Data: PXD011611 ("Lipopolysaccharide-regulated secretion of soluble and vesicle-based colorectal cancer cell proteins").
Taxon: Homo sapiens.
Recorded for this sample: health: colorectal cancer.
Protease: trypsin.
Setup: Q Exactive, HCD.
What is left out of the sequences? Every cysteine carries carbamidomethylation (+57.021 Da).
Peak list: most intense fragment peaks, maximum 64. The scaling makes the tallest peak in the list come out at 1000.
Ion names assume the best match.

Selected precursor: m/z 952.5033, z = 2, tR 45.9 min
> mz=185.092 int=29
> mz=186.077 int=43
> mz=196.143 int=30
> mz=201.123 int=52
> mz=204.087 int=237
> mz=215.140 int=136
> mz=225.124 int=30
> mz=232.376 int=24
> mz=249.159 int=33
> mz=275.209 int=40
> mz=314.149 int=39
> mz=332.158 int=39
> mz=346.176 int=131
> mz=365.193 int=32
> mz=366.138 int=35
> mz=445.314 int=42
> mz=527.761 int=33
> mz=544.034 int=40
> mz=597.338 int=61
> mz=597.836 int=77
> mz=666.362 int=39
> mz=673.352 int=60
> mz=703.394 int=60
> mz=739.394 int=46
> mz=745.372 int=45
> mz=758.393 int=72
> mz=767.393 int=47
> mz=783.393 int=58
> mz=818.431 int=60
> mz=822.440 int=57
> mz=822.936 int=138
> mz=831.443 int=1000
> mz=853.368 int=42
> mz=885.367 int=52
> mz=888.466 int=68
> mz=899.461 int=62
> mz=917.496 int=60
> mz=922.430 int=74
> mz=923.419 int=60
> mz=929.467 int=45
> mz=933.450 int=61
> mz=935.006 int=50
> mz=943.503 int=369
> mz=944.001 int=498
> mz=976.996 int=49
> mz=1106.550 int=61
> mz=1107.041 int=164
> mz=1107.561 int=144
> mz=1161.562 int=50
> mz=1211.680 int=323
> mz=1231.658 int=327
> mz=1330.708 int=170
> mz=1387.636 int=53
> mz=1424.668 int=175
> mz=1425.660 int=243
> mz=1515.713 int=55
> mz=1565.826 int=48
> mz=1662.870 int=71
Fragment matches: int. PS (185.09), a(2) (215.14), b(2)-H2O (225.12), y(2) (275.21), int. PSF-H2O (314.15), int. PSF (332.16), y(4) (445.31), b(6) (673.35), y(6) (703.39), y(13)²⁺ (739.39), y(7) (818.43), y(15)-H2O²⁺ (822.44), y(15)-NH3²⁺ (822.94), y(15)²⁺ (831.44), y(8) (917.50), precursor-H2O²⁺ (943.50), precursor-NH3²⁺ (944.00), y(11) (1231.66), y(12) (1330.71)
Possible identities:
1) ELPSFVGEKVDEEGLKK (confidence 0.99)
Mods: none
Explained intensity: 51%
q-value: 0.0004
From protein: Protein S100-A2 (S100A2, P29034)
Position in protein: 42-58
Species: Homo sapiens
Neutral mass: 1902.992 Da
Stretches of unproven order: E1-L2, P3-S4, G7-K9, G14-L15